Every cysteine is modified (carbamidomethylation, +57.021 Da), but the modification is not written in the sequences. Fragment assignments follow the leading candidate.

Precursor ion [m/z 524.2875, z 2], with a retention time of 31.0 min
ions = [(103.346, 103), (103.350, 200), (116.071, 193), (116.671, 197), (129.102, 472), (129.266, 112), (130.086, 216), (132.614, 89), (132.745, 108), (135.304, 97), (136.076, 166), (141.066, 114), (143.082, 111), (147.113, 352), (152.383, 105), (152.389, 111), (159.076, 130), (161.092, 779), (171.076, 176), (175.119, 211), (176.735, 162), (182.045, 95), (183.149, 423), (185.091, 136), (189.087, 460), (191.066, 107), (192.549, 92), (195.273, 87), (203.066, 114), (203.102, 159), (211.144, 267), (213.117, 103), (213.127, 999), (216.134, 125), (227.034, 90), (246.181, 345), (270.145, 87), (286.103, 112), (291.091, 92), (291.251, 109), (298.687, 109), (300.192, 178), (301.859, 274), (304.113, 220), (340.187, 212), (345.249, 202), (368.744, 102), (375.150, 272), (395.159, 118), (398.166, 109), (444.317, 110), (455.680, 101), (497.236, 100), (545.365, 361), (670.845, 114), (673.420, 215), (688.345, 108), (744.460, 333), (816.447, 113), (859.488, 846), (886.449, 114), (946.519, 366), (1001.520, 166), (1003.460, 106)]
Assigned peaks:
- 147.113: y1
- 246.181: y2
- 345.249: y3
- 444.317: y4
- 545.365: y5
- 673.420: y6
- 744.460: y7
- 859.488: y8
- 946.519: y9
- 189.087: b2
- 304.113: b3
- 375.150: b4
- 129.102: y1-H2O
- 130.086: y1-NH3
- 171.076: b2-H2O
- 286.103: b3-H2O
- 161.092: a2
- 203.066: int SN(+0.98)
- 300.192: int TVV
Rank 1: TSN(+0.98)AQTVVVK
Estimated probability: 99%
Lower-ranked matches: n/a
Mods: deamidation on N3
Formula: C44H78N12O17
Monoisotopic mass: 1046.5608 Da
Cleavages seen: 9 of 9
Measured neutral mass: 1046.560 Da

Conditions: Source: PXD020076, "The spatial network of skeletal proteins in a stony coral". Sample origin: Stylophora pistillata. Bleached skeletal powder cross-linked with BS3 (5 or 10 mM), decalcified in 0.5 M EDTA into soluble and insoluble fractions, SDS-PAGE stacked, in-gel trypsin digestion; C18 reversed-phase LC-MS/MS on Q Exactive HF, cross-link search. Digest: trypsin. The instrument was Q Exactive HF.